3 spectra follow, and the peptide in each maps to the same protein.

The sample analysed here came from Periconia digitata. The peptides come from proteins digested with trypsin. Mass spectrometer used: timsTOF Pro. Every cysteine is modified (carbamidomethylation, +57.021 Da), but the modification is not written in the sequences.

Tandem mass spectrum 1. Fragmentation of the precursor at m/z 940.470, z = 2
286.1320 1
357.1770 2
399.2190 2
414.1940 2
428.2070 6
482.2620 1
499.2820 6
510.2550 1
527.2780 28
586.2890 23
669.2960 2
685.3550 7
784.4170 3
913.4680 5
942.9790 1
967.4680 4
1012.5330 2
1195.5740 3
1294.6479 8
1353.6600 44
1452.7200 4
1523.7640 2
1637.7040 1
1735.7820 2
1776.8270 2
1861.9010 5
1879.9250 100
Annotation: y5 (586.2890), y6 +V (685.3550), y7 +V (784.4170), y8 +E (913.4680), y9 +V (1012.5330), y12 +PDE (1353.6600), y13 +V (1452.7200), y14 +A (1523.7640), b3 +LQD (357.1770), b4 +A (428.2070), b5 +V (527.2780), b9 (967.4680), b11 +EV (1195.5740), b12 +V (1294.6479), b5-NH3 (510.2550), a5 (499.2820), parent (1879.9250), int QDAV (414.1940)
Putative peptide: LQDAVPDEVEVVPEGQR
Probability correct: 99%

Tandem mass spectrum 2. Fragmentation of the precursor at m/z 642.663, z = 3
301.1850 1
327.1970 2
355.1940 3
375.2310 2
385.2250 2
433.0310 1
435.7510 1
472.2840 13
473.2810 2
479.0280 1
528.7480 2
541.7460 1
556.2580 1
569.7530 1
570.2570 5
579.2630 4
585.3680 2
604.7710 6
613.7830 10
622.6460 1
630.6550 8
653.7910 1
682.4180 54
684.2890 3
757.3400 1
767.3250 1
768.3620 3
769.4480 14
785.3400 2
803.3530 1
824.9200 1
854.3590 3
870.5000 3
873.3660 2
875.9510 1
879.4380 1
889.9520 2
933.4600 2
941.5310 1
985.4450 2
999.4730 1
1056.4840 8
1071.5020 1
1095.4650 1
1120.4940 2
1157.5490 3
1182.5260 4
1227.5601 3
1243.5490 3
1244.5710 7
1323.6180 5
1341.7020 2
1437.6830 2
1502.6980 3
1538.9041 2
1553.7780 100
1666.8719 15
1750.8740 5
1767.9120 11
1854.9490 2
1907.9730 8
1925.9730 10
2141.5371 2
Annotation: y3 +VTR (375.2310), y4 +P (472.2840), y5 +I (585.3680), y6 +P (682.4180), y7 +S (769.4480), y7 2+ (385.2250), y8 +T (870.5000), y8 2+ (435.7510), y9 +A (941.5310), y12 +RDE (1341.7020), y14 +PD (1553.7780), y15 +L (1666.8719), y16 +T (1767.9120), y17 +S (1854.9490), b9 (985.4450), b10 +A (1056.4840), b10 2+ (528.7480), b11 +T (1157.5490), b11 2+ (579.2630), b12 +S (1244.5710), y15-H2O 2+ (824.9200), y16-NH3 (1750.8740), y16-NH3 2+ (875.9510), b4-H2O (355.1940), b11-H2O 2+ (570.2570), b12-NH3 (1227.5601), b12-H2O 2+ (613.7830), b13-H2O (1323.6180), b14-NH3 (1437.6830), parent (1925.9730), int PDRDEA (684.2890)
Putative peptide: ASTLPDRDEATSPIPVTR
Probability correct: 99%

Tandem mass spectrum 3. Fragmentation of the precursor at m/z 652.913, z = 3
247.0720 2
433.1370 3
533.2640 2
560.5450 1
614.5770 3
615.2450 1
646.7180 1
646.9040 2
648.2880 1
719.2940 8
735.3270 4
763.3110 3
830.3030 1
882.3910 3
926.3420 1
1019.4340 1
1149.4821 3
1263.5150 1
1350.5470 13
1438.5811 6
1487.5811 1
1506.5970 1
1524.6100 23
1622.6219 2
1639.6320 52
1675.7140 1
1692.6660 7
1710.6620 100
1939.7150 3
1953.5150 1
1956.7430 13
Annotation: y5 (533.2640), y6 +D (648.2880), y7 +S (735.3270), y8 +F (882.3910), y9 +H (1019.4340), y11 +DE (1263.5150), y12 +S (1350.5470), y13 2+ +S (719.2940), y14 +S (1524.6100), y15 +D (1639.6320), y16 +A (1710.6620), y17 3+ +M (614.5770), b2 +DM (247.0720), b4 +AD (433.1370), y14-H2O (1506.5970), y15-NH3 (1622.6219), y16-H2O (1692.6660), parent (1956.7430)
Putative peptide: DMADSSSDEHFSDATEGR
Probability correct: 99%

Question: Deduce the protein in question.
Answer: Uncharacterized protein (PDIGIT_LOCUS12873, A0A9W4XT57).

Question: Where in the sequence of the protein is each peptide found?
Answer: DMADSSSDEHFSDATEGR (21-38), ASTLPDRDEATSPIPVTR (39-56), LQDAVPDEVEVVPEGQR (79-95).

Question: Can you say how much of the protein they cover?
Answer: covered=53; length=518 residues; coverage=10%